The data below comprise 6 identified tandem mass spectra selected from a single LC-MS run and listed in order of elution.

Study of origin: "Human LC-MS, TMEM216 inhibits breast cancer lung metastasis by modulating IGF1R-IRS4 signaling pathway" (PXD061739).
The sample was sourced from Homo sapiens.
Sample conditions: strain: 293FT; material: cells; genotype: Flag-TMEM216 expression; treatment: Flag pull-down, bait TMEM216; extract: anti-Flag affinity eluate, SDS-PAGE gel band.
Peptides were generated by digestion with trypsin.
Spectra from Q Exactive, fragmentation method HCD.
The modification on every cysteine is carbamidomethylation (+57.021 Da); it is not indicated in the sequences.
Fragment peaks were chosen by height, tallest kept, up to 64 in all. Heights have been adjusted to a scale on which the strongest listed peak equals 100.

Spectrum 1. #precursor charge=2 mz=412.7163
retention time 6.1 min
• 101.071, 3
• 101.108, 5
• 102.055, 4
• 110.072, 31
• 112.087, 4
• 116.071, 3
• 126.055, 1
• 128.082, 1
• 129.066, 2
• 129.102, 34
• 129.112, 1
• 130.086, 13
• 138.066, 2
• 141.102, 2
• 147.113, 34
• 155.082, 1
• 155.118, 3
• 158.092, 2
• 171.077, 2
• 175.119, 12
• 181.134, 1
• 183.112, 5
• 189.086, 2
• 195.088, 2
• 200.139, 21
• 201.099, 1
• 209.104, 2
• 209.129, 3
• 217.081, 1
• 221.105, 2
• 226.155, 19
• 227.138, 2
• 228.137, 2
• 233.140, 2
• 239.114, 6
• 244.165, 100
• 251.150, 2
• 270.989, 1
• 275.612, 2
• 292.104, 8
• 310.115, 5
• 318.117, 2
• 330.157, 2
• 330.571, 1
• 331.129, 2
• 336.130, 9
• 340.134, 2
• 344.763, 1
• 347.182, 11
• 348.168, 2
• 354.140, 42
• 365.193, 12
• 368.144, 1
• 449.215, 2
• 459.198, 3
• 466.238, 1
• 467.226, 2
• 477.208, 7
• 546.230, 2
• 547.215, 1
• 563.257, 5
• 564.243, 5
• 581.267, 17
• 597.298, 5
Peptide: NIHTDPK (confident, 98%)
PTMs: none; Calculated monoisotopic mass: 823.4188 Da; Organism: Homo sapiens; Measured neutral mass: 823.418 Da
Identified fragments:
| m/z | ion |
|---|---|
| 101.108 | imm. K |
| 110.072 | imm. H |
| 129.102 | y(1)-H2O+ |
| 130.086 | y(1)-NH3+ |
| 147.113 | y(1)+ |
| 189.086 | TD-CO internal |
| 200.139 | a(2)+ |
| 217.081 | TD internal |
| 221.105 | HT-H2O internal |
| 226.155 | y(2)-H2O+ |
| 227.138 | y(2)-NH3+ |
| 228.137 | b(2)+ |
| 239.114 | HT internal |
| 244.165 | y(2)+ |
| 251.150 | IH internal |
| 336.130 | HTD-H2O internal |
| 347.182 | b(3)-H2O+ |
| 348.168 | b(3)-NH3+ |
| 354.140 | HTD internal |
| 365.193 | b(3)+ |
| 449.215 | b(4)-NH3+ |
| 466.238 | b(4)+ |
| 467.226 | IHTD internal |
| 563.257 | b(5)-H2O+ |
| 564.243 | b(5)-NH3+ |
| 581.267 | b(5)+ |
| 597.298 | y(5)+ |

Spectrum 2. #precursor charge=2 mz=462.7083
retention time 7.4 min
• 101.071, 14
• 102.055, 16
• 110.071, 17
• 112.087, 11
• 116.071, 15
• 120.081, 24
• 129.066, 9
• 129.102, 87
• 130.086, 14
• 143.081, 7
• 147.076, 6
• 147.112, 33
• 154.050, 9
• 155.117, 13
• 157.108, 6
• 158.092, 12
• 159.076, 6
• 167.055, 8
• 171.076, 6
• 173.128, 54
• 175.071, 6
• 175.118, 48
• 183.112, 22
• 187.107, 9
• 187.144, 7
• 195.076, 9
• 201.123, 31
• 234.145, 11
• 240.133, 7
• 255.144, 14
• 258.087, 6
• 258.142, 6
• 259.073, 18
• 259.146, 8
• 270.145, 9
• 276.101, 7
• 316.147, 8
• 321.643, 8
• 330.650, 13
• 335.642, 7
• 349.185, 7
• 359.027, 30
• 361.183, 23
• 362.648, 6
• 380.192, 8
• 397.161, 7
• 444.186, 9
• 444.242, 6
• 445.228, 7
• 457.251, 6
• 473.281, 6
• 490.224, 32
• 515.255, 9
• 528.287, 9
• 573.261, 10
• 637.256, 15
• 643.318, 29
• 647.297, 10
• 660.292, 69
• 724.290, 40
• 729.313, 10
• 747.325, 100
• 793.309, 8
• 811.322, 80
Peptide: ISSM[Oxidation]EGER (confident, 99%)
PTMs: oxidation on M4; Calculated monoisotopic mass: 923.4018 Da; Organism: Homo sapiens; Measured neutral mass: 923.402 Da
Identified fragments:
| m/z | ion |
|---|---|
| 102.055 | imm. E |
| 112.087 | imm. R-NH3 |
| 157.108 | y(1)-H2O+ |
| 158.092 | y(1)-NH3+ |
| 173.128 | a(2)+ |
| 175.118 | y(1)+ |
| 183.112 | b(2)-H2O+ |
| 201.123 | b(2)+ |
| 270.145 | b(3)-H2O+ |
| 330.650 | y(6)-CH4SO++ |
| 361.183 | y(3)+ |
| 362.648 | y(6)++ |
| 397.161 | y(7)-H2O++ |
| 490.224 | y(4)+ |
| 573.261 | y(5)-CH4SO+ |
| 637.256 | y(5)+ |
| 660.292 | y(6)-CH4SO+ |
| 724.290 | y(6)+ |
| 747.325 | y(7)-CH4SO+ |
| 793.309 | y(7)-H2O+ |
| 811.322 | y(7)+ |

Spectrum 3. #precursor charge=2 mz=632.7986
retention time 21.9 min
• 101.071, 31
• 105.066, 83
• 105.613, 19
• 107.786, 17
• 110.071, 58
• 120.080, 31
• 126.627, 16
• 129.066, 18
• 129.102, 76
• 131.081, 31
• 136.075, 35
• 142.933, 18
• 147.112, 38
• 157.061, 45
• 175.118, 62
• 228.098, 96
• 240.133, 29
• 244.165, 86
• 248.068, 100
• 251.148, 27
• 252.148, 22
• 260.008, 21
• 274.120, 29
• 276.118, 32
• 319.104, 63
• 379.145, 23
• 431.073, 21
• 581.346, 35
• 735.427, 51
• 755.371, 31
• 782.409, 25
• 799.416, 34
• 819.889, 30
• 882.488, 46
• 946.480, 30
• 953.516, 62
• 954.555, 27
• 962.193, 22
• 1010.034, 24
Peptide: SCAFAM[Oxidation]GHLVR (confident, 99%)
PTMs: oxidation on M6; Calculated monoisotopic mass: 1263.5852 Da; Organism: Homo sapiens; Measured neutral mass: 1263.583 Da
Identified fragments:
| m/z | ion |
|---|---|
| 110.071 | imm. H |
| 120.080 | imm. F |
| 175.118 | y(1)+ |
| 248.068 | b(2)+ |
| 319.104 | b(3)+ |
| 581.346 | y(5)+ |
| 799.416 | y(7)+ |
| 882.488 | y(8)-CH4SO+ |
| 946.480 | y(8)+ |
| 953.516 | y(9)-CH4SO+ |

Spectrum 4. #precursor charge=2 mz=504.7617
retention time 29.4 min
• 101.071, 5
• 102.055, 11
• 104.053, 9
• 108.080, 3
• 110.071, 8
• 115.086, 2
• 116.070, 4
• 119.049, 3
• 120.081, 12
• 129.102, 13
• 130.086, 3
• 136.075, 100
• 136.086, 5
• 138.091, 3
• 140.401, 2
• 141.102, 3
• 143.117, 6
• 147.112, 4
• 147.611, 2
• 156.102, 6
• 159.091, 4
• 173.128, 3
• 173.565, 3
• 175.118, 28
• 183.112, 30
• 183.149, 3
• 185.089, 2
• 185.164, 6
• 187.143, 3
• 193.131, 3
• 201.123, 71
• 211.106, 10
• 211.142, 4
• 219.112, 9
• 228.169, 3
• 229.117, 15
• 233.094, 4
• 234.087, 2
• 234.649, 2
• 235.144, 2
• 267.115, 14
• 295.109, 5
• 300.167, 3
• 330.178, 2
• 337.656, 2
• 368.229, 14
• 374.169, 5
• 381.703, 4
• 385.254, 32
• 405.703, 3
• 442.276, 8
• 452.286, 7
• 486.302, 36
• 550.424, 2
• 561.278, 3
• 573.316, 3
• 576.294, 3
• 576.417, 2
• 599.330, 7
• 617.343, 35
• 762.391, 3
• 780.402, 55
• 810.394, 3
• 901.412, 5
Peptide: EVYMTPLR (confident, 99%)
PTMs: none; Calculated monoisotopic mass: 1007.5110 Da; Organism: Homo sapiens; Measured neutral mass: 1007.509 Da
Identified fragments:
| m/z | ion |
|---|---|
| 102.055 | a(1)+ |
| 104.053 | imm. M |
| 136.075 | imm. Y |
| 175.118 | y(1)+ |
| 183.149 | PL-CO internal |
| 201.123 | a(2)+ |
| 211.106 | b(2)-H2O+ |
| 211.142 | PL internal |
| 229.117 | b(2)+ |
| 233.094 | MT internal |
| 234.649 | y(4)-H2O++ |
| 235.144 | y(4)-NH3++ |
| 267.115 | YM-CO internal |
| 295.109 | YM internal |
| 300.167 | y(5)-H2O++ |
| 368.229 | y(3)-NH3+ |
| 374.169 | b(3)-H2O+ |
| 381.703 | y(6)-H2O++ |
| 385.254 | y(3)+ |
| 486.302 | y(4)+ |
| 599.330 | y(5)-H2O+ |
| 617.343 | y(5)+ |
| 762.391 | y(6)-H2O+ |
| 780.402 | y(6)+ |

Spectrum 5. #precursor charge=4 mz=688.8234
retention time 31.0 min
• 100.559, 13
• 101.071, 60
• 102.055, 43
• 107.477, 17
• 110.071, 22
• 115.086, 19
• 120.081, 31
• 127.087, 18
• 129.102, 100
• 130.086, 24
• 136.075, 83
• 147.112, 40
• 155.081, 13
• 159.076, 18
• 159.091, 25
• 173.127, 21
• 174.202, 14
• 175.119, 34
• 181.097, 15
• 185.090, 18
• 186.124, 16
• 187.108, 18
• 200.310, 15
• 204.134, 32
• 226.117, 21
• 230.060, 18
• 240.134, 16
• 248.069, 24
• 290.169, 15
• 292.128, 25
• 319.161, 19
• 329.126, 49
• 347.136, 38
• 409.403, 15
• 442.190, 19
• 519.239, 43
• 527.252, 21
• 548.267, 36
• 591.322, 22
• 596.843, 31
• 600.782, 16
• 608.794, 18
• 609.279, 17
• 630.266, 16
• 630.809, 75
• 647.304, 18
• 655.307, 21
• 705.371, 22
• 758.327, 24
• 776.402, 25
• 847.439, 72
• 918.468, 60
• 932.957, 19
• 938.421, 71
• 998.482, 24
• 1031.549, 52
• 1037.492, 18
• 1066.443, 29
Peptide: QHGHPQWLSAGQTEASVYQQAEDGK (probable, 90%)
PTMs: none; Calculated monoisotopic mass: 2751.2637 Da; Organism: Homo sapiens; Measured neutral mass: 2751.264 Da
Identified fragments:
| m/z | ion |
|---|---|
| 101.071 | a(1)+ |
| 102.055 | imm. E |
| 110.071 | imm. H |
| 129.102 | y(1)-H2O+ |
| 130.086 | y(1)-NH3+ |
| 136.075 | imm. Y |
| 147.112 | y(1)+ |
| 159.091 | imm. W |
| 186.124 | y(2)-H2O+ |
| 187.108 | y(2)-NH3+ |
| 204.134 | y(2)+ |
| 319.161 | y(3)+ |
| 442.190 | b(4)-H2O+ |
| 519.239 | y(5)+ |
| 527.252 | b(9)-H2O++ |
| 630.266 | y(6)-NH3+ |
| 647.304 | y(6)+ |
| 655.307 | b(12)-H2O++ |
| 758.327 | y(7)-NH3+ |
| 938.421 | y(8)+ |
| 1037.492 | y(9)+ |

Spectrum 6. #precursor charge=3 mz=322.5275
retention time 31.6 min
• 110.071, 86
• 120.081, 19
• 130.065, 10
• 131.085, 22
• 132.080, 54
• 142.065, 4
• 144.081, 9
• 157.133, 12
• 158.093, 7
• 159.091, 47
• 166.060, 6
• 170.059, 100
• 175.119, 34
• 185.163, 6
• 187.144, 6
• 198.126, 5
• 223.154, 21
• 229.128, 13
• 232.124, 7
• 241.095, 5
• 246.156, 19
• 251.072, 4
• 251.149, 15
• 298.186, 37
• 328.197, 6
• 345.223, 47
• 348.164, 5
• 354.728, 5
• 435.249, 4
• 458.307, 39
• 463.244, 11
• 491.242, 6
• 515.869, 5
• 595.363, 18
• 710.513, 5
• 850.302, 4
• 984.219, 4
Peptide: WALHIVAR (confident, 99%)
PTMs: none; Calculated monoisotopic mass: 964.5607 Da; Organism: Homo sapiens; Measured neutral mass: 964.561 Da
Identified fragments:
| m/z | ion |
|---|---|
| 110.071 | imm. H |
| 158.093 | y(1)-NH3+ |
| 159.091 | imm. W |
| 175.119 | y(1)+ |
| 223.154 | LH-CO internal |
| 229.128 | y(2)-NH3+ |
| 246.156 | y(2)+ |
| 251.149 | LH internal |
| 298.186 | y(5)++ |
| 328.197 | y(3)-NH3+ |
| 345.223 | y(3)+ |
| 354.728 | y(6)++ |
| 458.307 | y(4)+ |
| 595.363 | y(5)+ |